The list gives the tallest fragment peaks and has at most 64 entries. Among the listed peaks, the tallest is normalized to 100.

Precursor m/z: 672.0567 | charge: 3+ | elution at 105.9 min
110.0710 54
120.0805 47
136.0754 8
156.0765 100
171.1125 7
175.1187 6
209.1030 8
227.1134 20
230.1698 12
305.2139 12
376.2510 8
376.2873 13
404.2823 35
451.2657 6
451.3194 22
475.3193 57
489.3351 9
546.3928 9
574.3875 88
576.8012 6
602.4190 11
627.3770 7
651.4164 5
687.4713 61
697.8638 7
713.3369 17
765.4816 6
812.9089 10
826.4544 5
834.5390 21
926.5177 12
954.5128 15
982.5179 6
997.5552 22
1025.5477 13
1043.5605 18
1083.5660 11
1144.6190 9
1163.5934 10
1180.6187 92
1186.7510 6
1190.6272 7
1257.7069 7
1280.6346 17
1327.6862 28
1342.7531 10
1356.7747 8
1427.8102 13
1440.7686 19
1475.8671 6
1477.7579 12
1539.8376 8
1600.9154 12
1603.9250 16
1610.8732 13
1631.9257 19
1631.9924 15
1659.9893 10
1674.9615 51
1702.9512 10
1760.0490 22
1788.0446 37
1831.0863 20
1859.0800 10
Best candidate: (+304.21)-VAVLFPTLRPGGFQAH, very high
Elemental formula: C89[13C]7H149N23[15N]2O22 | Explained intensity: 68% | Cleavages seen: 11 of 15 | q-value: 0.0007 | Protein: Sequestosome-1 (Sqstm1, Q64337) | Location: 51-66 | Neutral mass: 2013.148 Da | Cleavage: one end was not made by the enzyme | Order taken from the database: L8-R9, P10-F13
Labelled peaks: immonium H (110.0710), immonium F (120.0805), y1+ (156.0765), internal-AV (171.1125), y2-H2O+ (209.1030), y2+ (227.1134), intact tag (305.2139), a1+ (376.2873), b1+ (404.2823), b2+ (475.3193), a3+ (546.3928), b3+ (574.3875), b9++ (651.4164), b4+ (687.4713), y7+ (713.3369), b5+ (834.5390), y9+ (982.5179), y10+ (1083.5660), y11-NH3+ (1163.5934), y11+ (1180.6187), y12+ (1327.6862), y13+ (1440.7686), y14+ (1539.8376), y15+ (1610.8732), a13+ (1631.9924), b13+ (1659.9893), a14+ (1760.0490), b14+ (1788.0446), a15+ (1831.0863), b15+ (1859.0800)

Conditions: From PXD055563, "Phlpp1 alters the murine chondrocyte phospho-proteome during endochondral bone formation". Material from Mus musculus was analysed. Experimental condition: material: chondrocytes; extract: total protein (unenriched); fraction: 03. The sample was digested using trypsin. Instrument | Orbitrap Fusion Lumos.